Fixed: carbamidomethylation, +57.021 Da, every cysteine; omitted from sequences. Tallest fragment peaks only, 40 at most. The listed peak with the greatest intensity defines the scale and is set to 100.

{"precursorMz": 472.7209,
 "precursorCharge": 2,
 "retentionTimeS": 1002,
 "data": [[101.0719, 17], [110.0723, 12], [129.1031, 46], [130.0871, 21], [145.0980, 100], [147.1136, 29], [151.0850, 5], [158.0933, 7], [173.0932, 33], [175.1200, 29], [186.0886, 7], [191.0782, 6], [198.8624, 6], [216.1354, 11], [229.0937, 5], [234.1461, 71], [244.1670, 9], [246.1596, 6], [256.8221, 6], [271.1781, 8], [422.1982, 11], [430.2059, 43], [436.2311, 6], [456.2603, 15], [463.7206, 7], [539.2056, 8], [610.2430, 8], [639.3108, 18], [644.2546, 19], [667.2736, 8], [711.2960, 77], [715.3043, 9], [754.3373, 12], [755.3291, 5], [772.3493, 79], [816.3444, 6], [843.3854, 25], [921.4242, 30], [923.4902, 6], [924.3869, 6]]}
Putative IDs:
1. TAGSTVGDSK and a sodium ion in place of a proton (+21.982 Da), position not fixed by the fragments [40%]
Annotation: {"y1": 147.11, "y2": 234.15, "y8": 772.35, "y9": 843.39, "y9^2": 422.20, "b2": 173.09, "b8": 711.30, "y1-H2O": 129.10, "y1-NH3": 130.09, "y2-H2O": 216.14, "y8-H2O": 754.34, "y8-NH3": 755.33, "a2": 145.10, "parent-H2O^2": 463.72}

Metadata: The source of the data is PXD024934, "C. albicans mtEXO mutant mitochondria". Sample: Candida albicans. Sample conditions: material: isolated mitochondria; extract: FASP trypsin digest. The enzyme used for digestion was trypsin. Run on LTQ Orbitrap Elite, fragmented with HCD.